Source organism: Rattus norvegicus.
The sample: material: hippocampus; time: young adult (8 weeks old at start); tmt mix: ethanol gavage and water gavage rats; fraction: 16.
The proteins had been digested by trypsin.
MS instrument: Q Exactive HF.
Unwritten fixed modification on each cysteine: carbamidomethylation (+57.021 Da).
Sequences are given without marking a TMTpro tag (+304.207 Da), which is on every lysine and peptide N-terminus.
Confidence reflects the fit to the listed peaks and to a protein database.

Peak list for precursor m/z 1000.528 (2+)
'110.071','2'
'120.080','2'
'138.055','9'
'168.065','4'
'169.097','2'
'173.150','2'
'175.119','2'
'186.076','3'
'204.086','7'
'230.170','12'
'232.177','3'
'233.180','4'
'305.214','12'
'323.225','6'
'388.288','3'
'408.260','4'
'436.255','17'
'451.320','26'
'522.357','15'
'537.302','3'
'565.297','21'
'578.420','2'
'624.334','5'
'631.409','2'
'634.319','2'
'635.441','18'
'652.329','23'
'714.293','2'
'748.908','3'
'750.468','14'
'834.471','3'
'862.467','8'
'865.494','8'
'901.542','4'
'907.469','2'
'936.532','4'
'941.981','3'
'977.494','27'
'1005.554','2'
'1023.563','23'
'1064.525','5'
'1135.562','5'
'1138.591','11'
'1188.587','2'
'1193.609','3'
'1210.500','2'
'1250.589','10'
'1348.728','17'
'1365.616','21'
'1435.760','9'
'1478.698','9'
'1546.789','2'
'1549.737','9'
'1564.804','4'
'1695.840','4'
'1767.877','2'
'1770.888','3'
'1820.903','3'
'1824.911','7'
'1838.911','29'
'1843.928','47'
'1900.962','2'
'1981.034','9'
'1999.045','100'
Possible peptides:
1) MESPIDSADDLAK: very high
Chemical formula: C73[13C]14H144N16[15N]4O30S
Backbone bonds with an ion: 11 of 12
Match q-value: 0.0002
Measured neutral mass: 1999.041 Da
Matched peaks: 305.214 [cleaved tag], 408.260 [a1], 436.255 [b1], 451.320 [y1], 522.357 [y2], 537.302 [a2], 565.297 [b2], 624.334 [a3], 634.319 [b3-H2O], 635.441 [y3], 652.329 [b3], 750.468 [y4], 834.471 [a5], 862.467 [b5], 865.494 [y5], 936.532 [y6], 977.494 [b6], 1005.554 [y7-H2O], 1023.563 [y7], 1064.525 [b7], 1135.562 [b8], 1138.591 [y8], 1250.589 [b9], 1348.728 [y10], 1365.616 [b10], 1435.760 [y11], 1478.698 [b11], 1546.789 [y12-H2O], 1549.737 [b12], 1564.804 [y12]